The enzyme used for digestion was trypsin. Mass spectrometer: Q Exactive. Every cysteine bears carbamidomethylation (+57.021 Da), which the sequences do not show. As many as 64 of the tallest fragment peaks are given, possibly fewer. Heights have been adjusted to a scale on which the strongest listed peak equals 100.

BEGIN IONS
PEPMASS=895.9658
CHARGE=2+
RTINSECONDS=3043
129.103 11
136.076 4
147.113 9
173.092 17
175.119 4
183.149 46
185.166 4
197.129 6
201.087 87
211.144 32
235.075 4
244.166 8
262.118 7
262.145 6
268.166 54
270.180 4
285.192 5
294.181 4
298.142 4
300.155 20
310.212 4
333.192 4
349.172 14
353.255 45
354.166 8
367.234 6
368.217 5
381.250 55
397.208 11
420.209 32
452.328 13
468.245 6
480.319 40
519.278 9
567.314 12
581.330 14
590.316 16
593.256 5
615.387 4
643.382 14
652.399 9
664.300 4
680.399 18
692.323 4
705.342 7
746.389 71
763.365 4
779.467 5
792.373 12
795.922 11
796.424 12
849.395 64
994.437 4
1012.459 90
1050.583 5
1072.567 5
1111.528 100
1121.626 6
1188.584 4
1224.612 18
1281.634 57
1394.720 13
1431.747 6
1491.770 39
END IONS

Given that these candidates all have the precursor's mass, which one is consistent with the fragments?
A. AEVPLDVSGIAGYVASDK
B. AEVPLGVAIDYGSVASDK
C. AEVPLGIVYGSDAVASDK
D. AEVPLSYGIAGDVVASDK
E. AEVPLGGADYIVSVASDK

It's C: AEVPLGIVYGSDAVASDK. Matched b and y ions: 13 for A, 15 for B, 22 for C, 13 for D and 15 for E.

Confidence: confident, 99%
Fragment ions: 129.10 -> y1-H2O; 136.08 -> Y immonium; 147.11 -> y1; 173.09 -> a2; 183.15 -> internal PL-CO; 197.13 -> internal VP; 201.09 -> b2; 211.14 -> internal PL; 268.17 -> internal PLG; 270.18 -> internal GIV; 300.16 -> b3; 310.21 -> internal VPL; 349.17 -> y3; 367.23 -> internal VPLG; 381.25 -> internal PLGI; 397.21 -> b4; 420.21 -> y4; 480.32 -> internal PLGIV; 519.28 -> y5; 567.31 -> b6; 590.32 -> y6; 643.38 -> internal PLGIVY; 652.40 -> a7; 680.40 -> b7; 705.34 -> y7; 746.39 -> y15²⁺; 779.47 -> b8; 792.37 -> y8; 795.92 -> y16²⁺; 796.42 -> y16²⁺+i; 849.40 -> y9; 1012.46 -> y10; 1111.53 -> y11; 1224.61 -> y12; 1281.63 -> y13; 1394.72 -> y14; 1491.77 -> y15